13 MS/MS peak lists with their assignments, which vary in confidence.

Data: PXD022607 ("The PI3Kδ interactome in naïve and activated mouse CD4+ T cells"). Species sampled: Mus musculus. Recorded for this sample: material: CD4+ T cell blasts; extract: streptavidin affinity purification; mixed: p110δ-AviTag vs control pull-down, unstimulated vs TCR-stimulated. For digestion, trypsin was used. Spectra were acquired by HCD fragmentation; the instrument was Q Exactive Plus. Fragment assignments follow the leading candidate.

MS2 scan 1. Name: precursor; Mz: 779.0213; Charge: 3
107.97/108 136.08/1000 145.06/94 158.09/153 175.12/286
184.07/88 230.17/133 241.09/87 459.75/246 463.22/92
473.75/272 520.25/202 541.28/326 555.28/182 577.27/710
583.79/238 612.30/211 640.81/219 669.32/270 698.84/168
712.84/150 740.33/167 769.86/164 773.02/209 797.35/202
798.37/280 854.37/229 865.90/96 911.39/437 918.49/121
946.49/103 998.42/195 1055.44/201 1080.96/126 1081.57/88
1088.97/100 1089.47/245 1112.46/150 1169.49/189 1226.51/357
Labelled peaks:
136.08: immonium Y
145.06: internal GS
158.09: y_1-NH3
175.12: y_1
230.17: tag ion
463.22: y_5
473.75: b_9++
520.25: y_6
555.28: b_10++
577.27: y_7
583.79: b_11++
612.30: b_12++
640.81: b_13++
669.32: b_14++
712.84: b_15++
740.33: y_8
769.86: b_17++
773.02: p-H2O+++
797.35: y_9
798.37: b_18++
854.37: y_10
911.39: y_11
918.49: a_9
946.49: b_9
998.42: y_12
1055.44: y_13
1112.46: y_14
1169.49: y_15
1226.51: y_16
Top hit: [TMT6plex]-GSR[Methyl]GGSGGSYGGGGSGGGYGGGSGSR [more likely than not]
Measured neutral mass: 2334.042 Da

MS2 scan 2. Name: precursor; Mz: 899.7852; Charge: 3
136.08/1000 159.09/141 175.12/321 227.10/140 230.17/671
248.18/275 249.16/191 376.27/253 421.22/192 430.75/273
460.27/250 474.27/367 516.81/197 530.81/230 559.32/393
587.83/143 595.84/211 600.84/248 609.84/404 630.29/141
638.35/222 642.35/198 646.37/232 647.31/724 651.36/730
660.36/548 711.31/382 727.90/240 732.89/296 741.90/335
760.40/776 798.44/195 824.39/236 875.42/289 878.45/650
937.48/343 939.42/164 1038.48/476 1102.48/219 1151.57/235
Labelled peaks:
136.08: immonium Y
175.12: y_1
227.10: internal PE
230.17: tag ion
430.75: b_5++
474.27: b_6++
530.81: b_7++
559.32: b_8++
600.84: b_9-H2O++
609.84: b_9++
651.36: b_10-H2O++
660.36: b_10++
711.31: y_5
732.89: b_11-H2O++
741.90: b_11++
798.44: b_12++
824.39: y_6
937.48: b_14++
939.42: y_7
1102.48: y_8
Top hit: [TMT6plex]-RFQAQSLGTTYIYDIPEM[Dioxidation]FR [highly likely]
Bond coverage: 12 of 19 | Protein: Acetyl-CoA carboxylase 1 (Acaca, Q5SWU9) | Taxon: Mus musculus | Measured neutral mass: 2696.334 Da | Residues whose order the peaks leave open: R1-Q5, P16-F19

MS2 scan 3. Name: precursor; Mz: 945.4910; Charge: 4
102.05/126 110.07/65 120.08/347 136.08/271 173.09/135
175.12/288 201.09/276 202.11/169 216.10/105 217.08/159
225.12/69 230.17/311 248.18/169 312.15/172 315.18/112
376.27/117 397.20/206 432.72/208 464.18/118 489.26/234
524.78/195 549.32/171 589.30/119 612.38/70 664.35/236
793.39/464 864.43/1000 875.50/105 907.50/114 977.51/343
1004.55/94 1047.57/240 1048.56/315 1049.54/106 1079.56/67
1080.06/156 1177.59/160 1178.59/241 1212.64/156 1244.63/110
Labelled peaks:
102.05: immonium E
120.08: immonium F
136.08: immonium Y
173.09: internal EA-CO
175.12: y_1
201.09: internal EA
217.08: internal DT
230.17: tag ion
549.32: b_3
612.38: y_5-CH4SO
664.35: b_4
793.39: b_5
864.43: b_6
977.51: b_7
1047.57: y_16-CH4SO++
1079.56: y_16++
1080.06: y_16++ M+1
1177.59: b_9
1178.59: b_9 M+1
Top hit: [TMT6plex]-TAFDEAIAELDTLSEESYK[TMT6plex]DSTLIM[Oxidation]QLLR isolated at M+2 [more likely than not]; else [TMT6plex]-TAFDEAIAELDTLSEESYK[TMT6plex]DSTLIM[Oxidation]Q[Deamidated]LLR isolated at M+1 [less likely]
Either deamidation, or the instrument picked a heavier isotope.
Protein: 14-3-3 protein zeta/delta (Ywhaz, P63101) | Taxon: Mus musculus | Measured neutral mass: 3777.935 Da (M+2 peak)

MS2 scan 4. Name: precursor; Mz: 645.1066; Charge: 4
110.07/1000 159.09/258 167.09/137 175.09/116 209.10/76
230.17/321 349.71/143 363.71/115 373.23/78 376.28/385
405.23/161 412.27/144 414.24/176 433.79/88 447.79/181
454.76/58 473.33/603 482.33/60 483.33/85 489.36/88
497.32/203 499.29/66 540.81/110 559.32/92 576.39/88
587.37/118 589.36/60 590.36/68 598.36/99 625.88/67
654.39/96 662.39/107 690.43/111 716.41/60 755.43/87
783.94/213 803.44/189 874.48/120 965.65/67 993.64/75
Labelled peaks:
110.07: immonium H
159.09: immonium W
209.10: internal HA
230.17: tag ion
376.28: y_1
412.27: b_5++
447.79: b_6++
473.33: y_2
482.33: b_2-NH3
497.32: b_7++
587.37: y_3
590.36: b_8++
625.88: b_9++
654.39: b_10++
716.41: y_4
755.43: b_11++
783.94: b_12++
803.44: y_5
874.48: y_6
965.65: a_7
993.64: b_7
Top hit: [TMT6plex]-RIPVQAVWAGW[Oxidation]GHASENPK[TMT6plex] [more likely than not]
Measured neutral mass: 2576.397 Da

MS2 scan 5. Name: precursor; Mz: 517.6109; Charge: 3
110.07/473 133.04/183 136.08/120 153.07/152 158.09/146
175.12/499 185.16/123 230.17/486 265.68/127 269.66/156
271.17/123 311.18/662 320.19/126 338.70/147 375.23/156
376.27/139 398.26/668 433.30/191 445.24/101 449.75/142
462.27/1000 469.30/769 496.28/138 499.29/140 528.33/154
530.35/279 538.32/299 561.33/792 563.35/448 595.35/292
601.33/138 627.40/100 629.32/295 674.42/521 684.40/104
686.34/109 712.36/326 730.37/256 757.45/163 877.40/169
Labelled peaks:
133.04: immonium C(cam)
158.09: y_1-NH3
175.12: y_1
230.17: tag ion
271.17: y_2-NH3
375.23: y_3
398.26: b_2
445.24: y_4-NH3
462.27: y_4
469.30: b_3
496.28: p-CH4SO+++
561.33: y_5
601.33: a_4
629.32: b_4
674.42: y_6
712.36: b_5-H2O
730.37: b_5
757.45: y_7-CH4SO
877.40: b_6
Top hit: [TMT6plex]-PAAC[Carbamidomethyl]TM[Oxidation]LVSSLR [almost certain]
Bond coverage: 9 of 11 | Measured neutral mass: 1549.811 Da | Residues whose order the peaks leave open: P1-A2, S10-L11

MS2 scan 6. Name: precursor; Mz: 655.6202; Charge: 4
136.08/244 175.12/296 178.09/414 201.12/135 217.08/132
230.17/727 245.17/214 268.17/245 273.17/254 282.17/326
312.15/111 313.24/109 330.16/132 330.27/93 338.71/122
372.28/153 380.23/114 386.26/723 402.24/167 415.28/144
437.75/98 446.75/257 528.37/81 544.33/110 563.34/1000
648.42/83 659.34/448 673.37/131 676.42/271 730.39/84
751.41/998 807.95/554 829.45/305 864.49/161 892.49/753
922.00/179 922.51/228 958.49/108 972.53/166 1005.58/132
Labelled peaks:
136.08: immonium Y
175.12: y_1
217.08: internal TD
230.17: tag ion
273.17: b_2-H2O++
282.17: b_2++
312.15: internal ITD-H2O
330.16: internal ITD
338.71: b_3++
380.23: b_4-H2O++
402.24: y_3
415.28: internal GK[TMT6plex]
437.75: b_5-H2O++
446.75: b_5++
528.37: internal IGK[TMT6plex]
544.33: internal GK[TMT6plex]E
563.34: b_2
648.42: a_3
659.34: y_6
673.37: internal GK[TMT6plex]EE
676.42: b_3
751.41: y_12++
807.95: y_13++
829.45: y_8
864.49: y_14++
892.49: b_5
922.00: y_15++
922.51: y_15++ M+1
958.49: y_9
972.53: y_16++
1005.58: b_6
Top hit: [TMT6plex]-YK[Acetyl]ITDIIGK[TMT6plex]EEGLGAENLR [highly likely]
Bond coverage: 11 of 18 | Protein: Acetyl-CoA carboxylase 1 (Acaca, Q5SWU9) | Taxon: Mus musculus | Measured neutral mass: 2618.452 Da | Residues whose order the peaks leave open: Y1-K2, G8-E10, G12-L13, G14-E16, N17-L18

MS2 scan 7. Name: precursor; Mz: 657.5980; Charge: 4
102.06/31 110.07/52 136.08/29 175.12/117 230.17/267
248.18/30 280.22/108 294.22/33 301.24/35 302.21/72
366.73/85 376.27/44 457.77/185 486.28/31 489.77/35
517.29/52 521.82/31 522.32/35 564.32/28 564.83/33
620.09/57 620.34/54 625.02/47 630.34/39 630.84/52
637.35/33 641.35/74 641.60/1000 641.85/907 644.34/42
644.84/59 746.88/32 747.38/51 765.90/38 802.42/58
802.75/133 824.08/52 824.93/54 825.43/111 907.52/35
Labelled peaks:
102.06: immonium E
175.12: y_1
230.17: tag ion
294.22: b_1++
302.21: y_3++
366.73: y_4++
457.77: y_6-H2O++
489.77: b_4++
517.29: y_7++
641.35: p-CH4SO++++
641.60: p-CH4SO++++ M+1
641.85: p-CH4SO++++ M+2
746.88: y_11++
747.38: y_11++ M+1
824.93: y_13++
825.43: y_13++ M+1
Top hit: [TMT6plex]-K[TMT6plex]M[Oxidation]EDGVGC[Carbamidomethyl]LETAEEAK[TMT6plex]R isolated at M+1 [highly likely]
Bond coverage: 7 of 16 | Protein: Myosin-9 (Myh9, Q8VDD5) | Taxon: Mus musculus | Measured neutral mass: 2626.363 Da (M+1 peak) | Residues whose order the peaks leave open: M2-D4, G5-V6, G7-E10, T11-E13, A15-K16

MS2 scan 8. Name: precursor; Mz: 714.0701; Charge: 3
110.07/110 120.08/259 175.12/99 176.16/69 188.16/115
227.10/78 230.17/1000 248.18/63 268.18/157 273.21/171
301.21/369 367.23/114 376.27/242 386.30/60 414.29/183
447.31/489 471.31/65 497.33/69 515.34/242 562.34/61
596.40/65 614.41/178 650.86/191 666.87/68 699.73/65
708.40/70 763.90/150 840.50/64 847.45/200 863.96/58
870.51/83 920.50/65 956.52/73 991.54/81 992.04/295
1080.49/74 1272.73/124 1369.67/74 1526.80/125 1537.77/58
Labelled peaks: no ion series assigned
Top hit: no reliable match
Measured neutral mass: 2139.188 Da

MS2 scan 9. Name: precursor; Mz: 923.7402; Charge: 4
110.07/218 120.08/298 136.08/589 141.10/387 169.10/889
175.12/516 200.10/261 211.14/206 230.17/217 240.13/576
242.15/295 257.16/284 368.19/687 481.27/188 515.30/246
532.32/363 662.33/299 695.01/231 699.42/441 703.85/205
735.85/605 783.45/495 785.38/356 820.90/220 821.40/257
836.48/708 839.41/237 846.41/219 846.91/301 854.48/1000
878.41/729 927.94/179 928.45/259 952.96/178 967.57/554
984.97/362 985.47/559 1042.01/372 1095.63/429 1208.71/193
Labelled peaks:
110.07: immonium H
120.08: immonium F
175.12: y_1
230.17: tag ion
515.30: y_4-NH3
532.32: y_4
662.33: b_9++
699.42: b_4
836.48: b_5
Top hit: [TMT6plex]-LQVEHPC[Carbamidomethyl]TEMVADVNLPAAQLQIAMGIPLFR isolated at M+1 [about even]
Measured neutral mass: 3690.932 Da (M+1 peak)

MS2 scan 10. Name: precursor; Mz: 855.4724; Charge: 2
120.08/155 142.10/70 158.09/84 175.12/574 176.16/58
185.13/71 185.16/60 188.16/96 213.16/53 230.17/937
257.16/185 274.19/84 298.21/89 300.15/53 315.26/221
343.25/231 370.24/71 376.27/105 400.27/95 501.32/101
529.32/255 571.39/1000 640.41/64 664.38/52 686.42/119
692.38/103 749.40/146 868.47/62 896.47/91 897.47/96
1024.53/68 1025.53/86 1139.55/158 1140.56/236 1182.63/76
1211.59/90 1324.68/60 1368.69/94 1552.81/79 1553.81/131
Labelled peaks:
120.08: immonium F
158.09: y_1-NH3
175.12: y_1
185.13: internal AL
185.16: internal IV-CO
213.16: internal IV
230.17: tag ion
257.16: y_2-NH3
274.19: y_2
298.21: internal ALI
300.15: internal N[Deamidated]AL
315.26: a_1
343.25: b_1
370.24: y_3-NH3
400.27: b_2
501.32: a_3
529.32: b_3
571.39: y_5
664.38: a_4
686.42: y_6
692.38: b_4
749.40: b_5
868.47: a_6
896.47: b_6
897.47: b_6 M+1
1024.53: b_7
1025.53: b_7 M+1
1139.55: b_8
Top hit: [TMT6plex]-LGEYGFQN[Deamidated]ALIVR [highly likely]; else [TMT6plex]-LGEYGFQN[Deamidated]AILVR [less likely]
The I/L forms fit the peaks equally well.
Bond coverage: 10 of 12 | Measured neutral mass: 1708.930 Da | Residues whose order the peaks leave open: A9-I11

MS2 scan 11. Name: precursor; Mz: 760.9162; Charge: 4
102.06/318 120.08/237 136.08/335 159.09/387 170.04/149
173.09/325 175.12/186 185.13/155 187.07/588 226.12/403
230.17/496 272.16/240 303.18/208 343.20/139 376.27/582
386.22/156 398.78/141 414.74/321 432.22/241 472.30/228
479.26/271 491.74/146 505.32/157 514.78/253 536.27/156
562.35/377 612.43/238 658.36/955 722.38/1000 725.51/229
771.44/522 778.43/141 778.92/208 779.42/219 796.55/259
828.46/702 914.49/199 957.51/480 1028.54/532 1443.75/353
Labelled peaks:
102.06: immonium E
159.09: immonium W
173.09: internal AT
175.12: y_1
185.13: internal IA
187.07: internal AD
226.12: internal PQ
230.17: tag ion
272.16: internal TAV
303.18: y_2
343.20: internal ATAV
432.22: y_3
472.30: b_2
658.36: b_4
722.38: y_9++
771.44: b_5
778.92: y_10++
779.42: y_10++ M+1
828.46: b_6
914.49: y_13++
957.51: b_7
1028.54: b_8
1443.75: y_9
Top hit: [TMT6plex]-EIADLGEALATAVIPQWQK[TMT6plex]DEQR isolated at M+1 [almost certain]
Bond coverage: 12 of 22 | Protein: Alanine--tRNA ligase, cytoplasmic (Aars1, Q8BGQ7) | Taxon: Mus musculus | Measured neutral mass: 3039.636 Da (M+1 peak) | Residues whose order the peaks leave open: E1-I2, A3-D4, L9-A10, T11-V13, P15-D20

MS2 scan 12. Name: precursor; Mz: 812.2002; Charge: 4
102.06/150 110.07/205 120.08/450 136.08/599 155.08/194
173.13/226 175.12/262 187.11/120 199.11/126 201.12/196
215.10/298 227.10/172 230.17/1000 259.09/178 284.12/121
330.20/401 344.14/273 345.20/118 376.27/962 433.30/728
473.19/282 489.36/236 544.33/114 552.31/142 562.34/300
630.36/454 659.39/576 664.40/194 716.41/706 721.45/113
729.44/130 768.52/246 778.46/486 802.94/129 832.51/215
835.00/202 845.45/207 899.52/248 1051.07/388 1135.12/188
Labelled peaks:
102.06: immonium E
155.08: internal GP
173.13: internal SL-CO
187.11: internal VS
199.11: internal PE-CO
201.12: internal SL
215.10: internal DV
227.10: internal PE
230.17: tag ion
284.12: internal EGP
330.20: y_4++
376.27: y_1
433.30: y_2
544.33: y_3-H2O
562.34: y_3
630.36: b_4
659.39: y_4
664.40: b_9++
716.41: y_5
729.44: b_5
778.46: b_11++
835.00: b_12++
845.45: y_6
899.52: b_13++
1051.07: b_16++
1135.12: b_18-H2O++
Top hit: [TMT6plex]-ATIDVSGPK[TMT6plex]LDIETSDVSLEGPEGK[TMT6plex] isolated at M+1 [almost certain]
Bond coverage: 13 of 24 | Protein: AHNAK nucleoprotein (Ahnak, E9Q616) | Taxon: Mus musculus | Measured neutral mass: 3244.772 Da (M+1 peak) | Residues whose order the peaks leave open: A1-D4, S6-K9, L10-D11, T14-D16, V17-L19

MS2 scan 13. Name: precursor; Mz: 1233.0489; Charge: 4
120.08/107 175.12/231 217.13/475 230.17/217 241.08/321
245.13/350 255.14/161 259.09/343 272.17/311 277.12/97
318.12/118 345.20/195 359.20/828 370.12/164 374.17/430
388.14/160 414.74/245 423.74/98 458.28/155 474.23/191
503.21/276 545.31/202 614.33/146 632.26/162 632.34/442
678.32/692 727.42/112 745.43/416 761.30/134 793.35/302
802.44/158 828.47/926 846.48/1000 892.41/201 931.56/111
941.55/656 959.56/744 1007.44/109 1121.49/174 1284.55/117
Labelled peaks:
120.08: immonium F
175.12: y_1
217.13: internal PF-CO
230.17: tag ion
241.08: internal EE-H2O
245.13: internal PF
255.14: y_2-NH3
259.09: internal EE
272.17: y_2
277.12: internal FE
345.20: b_1
359.20: y_3
370.12: internal EEE-H2O
374.17: internal PFE
388.14: internal EEE
458.28: b_2
474.23: y_4
503.21: internal PFEE
545.31: b_3
614.33: b_4-H2O
632.26: internal PFEEE
632.34: b_4
678.32: y_6
727.42: b_5-H2O
745.43: b_5
761.30: internal PFEEEE
793.35: y_7
828.47: b_6-H2O
846.48: b_6
892.41: y_8
931.56: a_7
941.55: b_7-H2O
959.56: b_7
1007.44: y_9
1121.49: y_10
1284.55: y_11
Top hit: [TMT6plex]-DLSSLTIPFEEEEEEEEEEEK[TMT6plex]EEEEM[Oxidation]YNDVDGFDSPR isolated at M+2 [highly likely]
Bond coverage: 17 of 36 | Protein: Src kinase-associated phosphoprotein 1 (Skap1, Q3UUV5) | Taxon: Mus musculus | Measured neutral mass: 4928.166 Da (M+2 peak) | Residues whose order the peaks leave open: P8-M26, G32-F33